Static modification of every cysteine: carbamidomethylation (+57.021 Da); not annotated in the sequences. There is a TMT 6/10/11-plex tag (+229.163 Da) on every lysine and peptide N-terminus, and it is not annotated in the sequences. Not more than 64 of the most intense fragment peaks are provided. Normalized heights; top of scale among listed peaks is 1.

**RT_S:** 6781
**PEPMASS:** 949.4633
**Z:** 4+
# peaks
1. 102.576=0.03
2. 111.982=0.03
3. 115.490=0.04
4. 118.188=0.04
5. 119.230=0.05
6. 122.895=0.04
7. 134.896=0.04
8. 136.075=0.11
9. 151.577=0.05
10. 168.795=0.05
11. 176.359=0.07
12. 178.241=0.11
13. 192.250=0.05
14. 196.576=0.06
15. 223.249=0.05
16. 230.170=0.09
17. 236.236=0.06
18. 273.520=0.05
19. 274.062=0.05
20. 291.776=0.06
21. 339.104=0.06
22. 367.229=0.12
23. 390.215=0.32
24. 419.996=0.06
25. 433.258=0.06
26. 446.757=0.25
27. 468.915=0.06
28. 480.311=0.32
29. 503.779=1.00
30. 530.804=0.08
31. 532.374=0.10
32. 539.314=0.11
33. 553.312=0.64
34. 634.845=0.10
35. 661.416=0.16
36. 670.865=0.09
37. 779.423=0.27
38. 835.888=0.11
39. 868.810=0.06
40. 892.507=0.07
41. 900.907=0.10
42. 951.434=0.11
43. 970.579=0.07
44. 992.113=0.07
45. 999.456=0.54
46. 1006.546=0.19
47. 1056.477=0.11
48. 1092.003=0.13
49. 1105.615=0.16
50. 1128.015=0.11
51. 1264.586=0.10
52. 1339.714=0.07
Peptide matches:
- HLPSDINVYATTAANPTESSYACYYDEKR (high, 99%)
Mods: only the fixed ones
Chemical formula: C161[13C]8H254N40[15N]2O55S
Monoisotopic mass: 3793.8299 Da
Explained intensity: 70%
Bonds covered: 14 of 28
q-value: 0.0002
Protein match: Legumain (LGMN, A0ABI7XKC3)
Stretches of unproven order: P3-D5, T11-A13, P16-E18, S19-D26, K28-R29
Annotation: 136.08 [imm. Y], 230.17 [cleaved tag], 367.23 [b1], 390.22 [b5^2], 446.76 [b6^2], 480.31 [b2], 503.78 [b7^2], 532.37 [y2], 553.31 [b8^2], 634.85 [b9^2], 661.42 [y3], 779.42 [b5], 835.89 [y11^2], 892.51 [b6], 999.46 [y14^2], 1006.55 [b7], 1056.48 [y15^2], 1092.00 [y16^2], 1105.62 [b8], 1339.71 [b10]

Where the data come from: Organism of origin: Felis catus. Sample details: material: kidney cortex. Enzymatic digestion was performed using trypsin. Instrument of acquisition: Orbitrap Fusion Lumos.